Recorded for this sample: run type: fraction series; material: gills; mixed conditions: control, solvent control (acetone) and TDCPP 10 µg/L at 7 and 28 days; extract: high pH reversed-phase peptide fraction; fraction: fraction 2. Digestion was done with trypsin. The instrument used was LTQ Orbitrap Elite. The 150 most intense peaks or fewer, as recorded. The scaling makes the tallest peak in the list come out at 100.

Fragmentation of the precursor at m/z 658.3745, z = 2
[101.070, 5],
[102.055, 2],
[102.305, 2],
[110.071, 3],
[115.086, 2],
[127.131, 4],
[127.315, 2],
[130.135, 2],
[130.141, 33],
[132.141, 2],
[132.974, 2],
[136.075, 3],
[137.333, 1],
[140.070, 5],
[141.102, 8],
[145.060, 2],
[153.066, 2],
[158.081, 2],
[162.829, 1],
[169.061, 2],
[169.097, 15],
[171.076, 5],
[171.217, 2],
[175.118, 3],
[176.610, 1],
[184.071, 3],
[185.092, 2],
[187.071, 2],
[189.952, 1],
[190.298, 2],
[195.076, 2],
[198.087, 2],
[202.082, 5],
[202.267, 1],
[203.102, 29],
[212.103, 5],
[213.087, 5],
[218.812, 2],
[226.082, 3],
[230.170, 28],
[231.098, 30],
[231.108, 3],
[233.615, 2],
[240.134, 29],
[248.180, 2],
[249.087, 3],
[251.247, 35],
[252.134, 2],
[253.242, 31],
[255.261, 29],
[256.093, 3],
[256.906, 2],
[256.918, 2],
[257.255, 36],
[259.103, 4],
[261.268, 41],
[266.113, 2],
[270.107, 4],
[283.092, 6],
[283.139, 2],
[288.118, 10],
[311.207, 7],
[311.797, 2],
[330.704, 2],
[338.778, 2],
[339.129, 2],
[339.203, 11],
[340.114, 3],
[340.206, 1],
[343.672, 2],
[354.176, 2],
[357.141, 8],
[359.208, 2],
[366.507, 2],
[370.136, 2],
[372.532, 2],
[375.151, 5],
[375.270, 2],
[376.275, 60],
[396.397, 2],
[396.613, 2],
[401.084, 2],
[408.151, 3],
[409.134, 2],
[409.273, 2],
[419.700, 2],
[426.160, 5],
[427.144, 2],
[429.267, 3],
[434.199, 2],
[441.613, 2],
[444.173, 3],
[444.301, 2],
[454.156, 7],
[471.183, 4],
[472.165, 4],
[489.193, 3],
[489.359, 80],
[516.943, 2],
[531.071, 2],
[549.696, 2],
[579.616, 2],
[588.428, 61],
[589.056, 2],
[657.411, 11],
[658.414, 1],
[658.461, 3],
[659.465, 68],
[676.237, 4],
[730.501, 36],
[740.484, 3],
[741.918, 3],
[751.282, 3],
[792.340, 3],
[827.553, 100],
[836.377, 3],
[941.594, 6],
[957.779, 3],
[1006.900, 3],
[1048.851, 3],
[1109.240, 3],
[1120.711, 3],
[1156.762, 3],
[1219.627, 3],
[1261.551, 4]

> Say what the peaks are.
376.275 [y1 +K[TMT6plex]]; 489.359 [y2 +I]; 588.428 [y3 +V]; 730.501 [y5 +AA]; 827.553 [y6 +P]; 941.594 [y7 +N]; 231.098 [b2 +TE]; 288.118 [b3 +G]; 375.151 [b4 +S]; 489.193 [b5 +N]; 213.087 [b2-H2O]; 270.107 [b3-H2O]; 357.141 [b4-H2O]; 471.183 [b5-H2O]; 472.165 [b5-NH3]; 203.102 [a2]; 141.102 [internal-PA-CO]; 145.060 [internal-GS]; 169.061 [internal-EG-H2O]; 169.097 [internal-PA]; 184.071 [internal-SN-H2O]; 187.071 [internal-EG]; 202.082 [internal-SN]; 212.103 [internal-NP]; 240.134 [internal-PAA]; 259.103 [internal-GSN]; 283.139 [internal-NPA]; 339.203 [internal-PAAV]; 354.176 [internal-NPAA]; 102.055 [immonium E]; 230.170 [whole tag]; 127.131 [tag reporter]; 130.135 [tag reporter]; 130.141 [tag reporter]; 340.206 [internal-PAAV 13C]

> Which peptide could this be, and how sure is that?
TEGSNPAAVIK[TMT6plex]
Confidence: very strong, 99%